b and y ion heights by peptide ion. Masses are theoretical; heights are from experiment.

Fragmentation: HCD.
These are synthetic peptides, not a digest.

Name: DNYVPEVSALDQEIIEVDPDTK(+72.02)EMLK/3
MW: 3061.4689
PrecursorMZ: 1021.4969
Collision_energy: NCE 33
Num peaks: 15
147.113 10 y1
230.077 100 b2
260.197 8 y2
393.140 60 b3
492.209 12 b4
517.265 6 y8++
520.280 8 y4
821.444 9 y6
936.471 9 y7
1033.523 69 y8
1148.550 31 y9
1247.619 18 y10
1376.661 16 y11
1489.745 16 y12
1602.829 10 y13

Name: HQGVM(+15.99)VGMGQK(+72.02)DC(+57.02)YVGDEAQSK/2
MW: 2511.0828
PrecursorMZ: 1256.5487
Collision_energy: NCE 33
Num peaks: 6
234.145 47 y2
266.125 44 b2
422.215 100 b4
433.241 34 y4
734.332 65 y7
1139.980 53 b20++

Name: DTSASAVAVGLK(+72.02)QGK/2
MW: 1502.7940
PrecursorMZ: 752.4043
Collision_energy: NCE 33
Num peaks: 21
147.113 40 y1
204.134 16 y2
217.082 23 b2
304.114 7 b3
332.193 31 y3
375.151 12 b4
462.183 5 b5
532.309 44 y4
533.220 19 b6
632.289 11 b7
645.393 15 y5
702.414 89 y6
703.326 4 b8
801.483 60 y7
802.394 5 b9
872.520 100 y8
971.588 45 y9
1042.625 21 y10
1129.658 35 y11
1200.695 7 y12
1287.727 7 y13

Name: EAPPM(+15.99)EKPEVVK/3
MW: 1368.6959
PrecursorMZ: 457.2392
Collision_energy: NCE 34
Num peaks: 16
147.113 39 y1
173.128 3 y3++
201.087 7 b2
246.181 24 y2
286.176 15 y5++
298.140 1 b3
345.250 9 y3
474.292 4 y4
488.263 15 y8++
536.789 100 y9++
571.345 35 y5
585.315 53 y10++
699.440 8 y6
828.483 17 y7
975.518 7 y8
1072.571 5 y9

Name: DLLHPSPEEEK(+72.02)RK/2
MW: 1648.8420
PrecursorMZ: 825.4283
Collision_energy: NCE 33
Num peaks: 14
147.113 11 y1
229.118 21 b2
342.202 7 b3
479.261 53 b4
494.259 4 y7++
503.330 10 y3
586.301 5 y9++
632.373 4 y4
654.831 10 y10++
663.346 7 b6
987.511 14 y7
1074.543 9 y8
1171.595 100 y9
1308.654 5 y10

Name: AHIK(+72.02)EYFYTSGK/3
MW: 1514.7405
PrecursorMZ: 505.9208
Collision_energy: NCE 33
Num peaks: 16
147.113 24 y1
204.134 36 y2
209.103 47 b2
261.655 5 b4++
278.142 3 y5++
291.166 67 y3
322.187 45 b3
326.177 12 b5++
392.214 75 y4
522.303 49 b4
555.277 100 y5
651.346 91 b5
702.346 41 y6
814.409 47 b6
865.409 8 y7
961.478 8 b7

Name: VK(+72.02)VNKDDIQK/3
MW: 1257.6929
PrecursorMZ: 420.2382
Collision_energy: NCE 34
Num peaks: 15
147.113 77 y1
275.171 28 y2
300.192 100 b2
388.255 26 y3
399.260 19 b3
430.727 39 y7++
436.230 18 b7++
480.261 11 y8++
503.282 25 y4
580.320 33 y9++
618.309 47 y5
746.404 28 y6
860.447 34 y7
871.452 26 b7
959.516 12 y8

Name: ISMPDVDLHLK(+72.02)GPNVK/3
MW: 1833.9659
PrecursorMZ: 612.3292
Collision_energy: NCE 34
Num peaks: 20
147.113 21 y1
201.123 37 b2
246.181 6 y2
457.277 10 y4
482.782 8 y8++
514.298 36 y5
539.324 14 y9++
596.838 7 y10++
646.372 15 y11++
703.886 15 y12++
714.414 37 y6
752.412 100 y13++
817.932 7 y14++
827.499 35 y7
861.448 4 y15++
964.557 32 y8
1077.641 12 y9
1192.668 17 y10
1406.764 4 y12
1503.817 8 y13

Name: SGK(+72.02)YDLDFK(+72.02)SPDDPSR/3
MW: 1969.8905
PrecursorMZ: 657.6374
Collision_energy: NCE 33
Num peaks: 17
145.061 1 b2
175.119 21 y1
343.659 34 y6++
345.177 54 b3
359.204 100 y3
387.175 10 y7++
474.231 26 y4
508.240 9 b4
589.258 19 y5
623.267 12 b5
686.310 70 y6
736.351 9 b6
773.342 76 y7
851.378 11 b7
973.458 15 y8
998.447 11 b8
1120.527 3 y9

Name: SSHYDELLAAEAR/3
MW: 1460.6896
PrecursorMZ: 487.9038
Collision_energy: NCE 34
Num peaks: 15
175.119 45 y1
246.156 40 y2
259.140 2 y5++
312.130 16 b3
375.199 22 y3
416.677 1 b7++
446.236 50 y4
473.219 1 b8++
475.194 7 b4
517.273 100 y5
590.221 18 b5
630.357 30 y6
719.263 53 b6
832.347 34 b7
945.431 3 b8

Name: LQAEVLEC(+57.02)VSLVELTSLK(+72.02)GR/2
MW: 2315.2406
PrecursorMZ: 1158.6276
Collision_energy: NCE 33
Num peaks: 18
175.119 100 y1
232.140 22 y2
242.150 96 b2
313.187 44 b3
432.257 25 y3
442.230 31 b4
541.298 31 b5
632.373 29 y5
654.382 11 b6
733.420 33 y6
783.425 14 b7
846.504 33 y7
975.547 44 y8
1074.615 48 y9
1187.699 28 y10
1274.731 95 y11
1373.800 22 y12
1884.999 50 b17

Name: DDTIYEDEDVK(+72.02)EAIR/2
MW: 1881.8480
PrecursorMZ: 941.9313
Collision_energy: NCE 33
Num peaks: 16
175.119 27 y1
231.061 22 b2
288.203 7 y2
332.109 63 b3
359.240 16 y3
445.193 8 b4
488.283 14 y4
608.256 2 b5
688.399 20 y5
787.467 28 y6
902.494 21 y7
1031.537 26 y8
1146.564 58 y9
1275.606 62 y10
1438.670 100 y11
1551.754 5 y12